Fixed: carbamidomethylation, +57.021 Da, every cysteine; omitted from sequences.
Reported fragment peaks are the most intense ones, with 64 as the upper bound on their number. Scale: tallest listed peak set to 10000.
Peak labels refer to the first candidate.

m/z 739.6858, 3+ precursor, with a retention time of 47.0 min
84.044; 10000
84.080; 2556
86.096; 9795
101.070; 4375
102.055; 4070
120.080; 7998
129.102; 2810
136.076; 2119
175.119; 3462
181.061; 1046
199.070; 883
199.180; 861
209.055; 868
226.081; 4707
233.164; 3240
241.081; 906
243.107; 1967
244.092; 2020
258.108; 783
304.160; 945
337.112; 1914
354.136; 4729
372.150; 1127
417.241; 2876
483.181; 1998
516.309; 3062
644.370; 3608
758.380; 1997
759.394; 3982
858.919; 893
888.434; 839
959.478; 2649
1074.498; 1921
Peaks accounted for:
84.044 imm E-H2O
86.096 imm L/I
101.070 imm Q
102.055 a1
120.080 imm F
175.119 y1
226.081 b2-H2O
243.107 int(NQ)
244.092 b2
258.108 int(QE)
304.160 y2
354.136 b3-H2O
372.150 b3
417.241 y3
483.181 b4-H2O
516.309 y4
644.370 y5
758.380 int(PLRFED)
759.394 y6
858.919 y14 2+
888.434 y7
959.478 y8
1074.498 y9
Candidate sequences:
1. ENQEPLRFEDAEDQVLER, probability 0.99
Molecular formula: C93H145N27O36
Share of listed intensity explained: 82%
Bonds covered: 12 of 17
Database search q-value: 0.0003
Protein: Nestin (Nes, Q6P5H2)
Protein positions: 746-763
Observed mass: 2216.036 Da
Residues whose order the peaks leave open: E1-N2, P5-E9

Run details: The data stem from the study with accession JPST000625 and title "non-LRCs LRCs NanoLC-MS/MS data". Sample species: Mus musculus. The sample: material: neural progenitor cells (CD133+CD24–), lateral ganglionic eminence; genotype: Tet-on H2B-GFP transgenic; treatment: doxycycline pulse at E9.5; time: embryonic day 17.5. The digesting enzyme was trypsin. Instrument = Q Exactive.